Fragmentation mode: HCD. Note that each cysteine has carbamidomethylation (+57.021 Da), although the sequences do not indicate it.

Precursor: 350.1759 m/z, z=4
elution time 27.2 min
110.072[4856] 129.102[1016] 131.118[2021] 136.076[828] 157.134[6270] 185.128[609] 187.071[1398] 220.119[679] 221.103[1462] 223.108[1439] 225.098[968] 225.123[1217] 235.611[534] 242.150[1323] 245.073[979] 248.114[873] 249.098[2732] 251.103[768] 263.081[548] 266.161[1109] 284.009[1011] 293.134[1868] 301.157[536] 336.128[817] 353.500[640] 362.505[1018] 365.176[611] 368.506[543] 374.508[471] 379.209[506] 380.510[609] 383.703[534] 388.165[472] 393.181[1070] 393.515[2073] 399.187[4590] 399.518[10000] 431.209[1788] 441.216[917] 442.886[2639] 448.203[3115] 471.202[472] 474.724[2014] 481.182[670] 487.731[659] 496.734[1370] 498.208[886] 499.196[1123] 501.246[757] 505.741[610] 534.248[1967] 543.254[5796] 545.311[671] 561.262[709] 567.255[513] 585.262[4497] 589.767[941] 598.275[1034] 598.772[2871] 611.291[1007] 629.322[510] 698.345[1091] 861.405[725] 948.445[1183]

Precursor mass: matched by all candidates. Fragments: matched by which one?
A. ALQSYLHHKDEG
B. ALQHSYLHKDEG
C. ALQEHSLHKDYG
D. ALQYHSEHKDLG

Answer: B
A count of matched b and y ions gives 7 for A, 12 for B, 4 for C and 5 for D.

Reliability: 99%
Fragment ions: y4 448.20, y5 585.26, y5(2+) 293.13, y6 698.35, y7 861.41, y7(2+) 431.21, y8 948.45, y8(2+) 474.72, y9(2+) 543.25, y9(3+) 362.51, y11(3+) 442.89, b2 185.13, y2-H2O 187.07, y5-H2O 567.26, y9-H2O(2+) 534.25, y10-H2O(2+) 598.28, y10-NH3(2+) 598.77, a2 157.13, int(SY-CO) 223.11, int(HS) 225.10, int(LQ) 242.15, int(SY) 251.10, int(HK) 266.16, int(LQH) 379.21, int(HSYL) 501.25, H immonium 110.07, Y immonium 136.08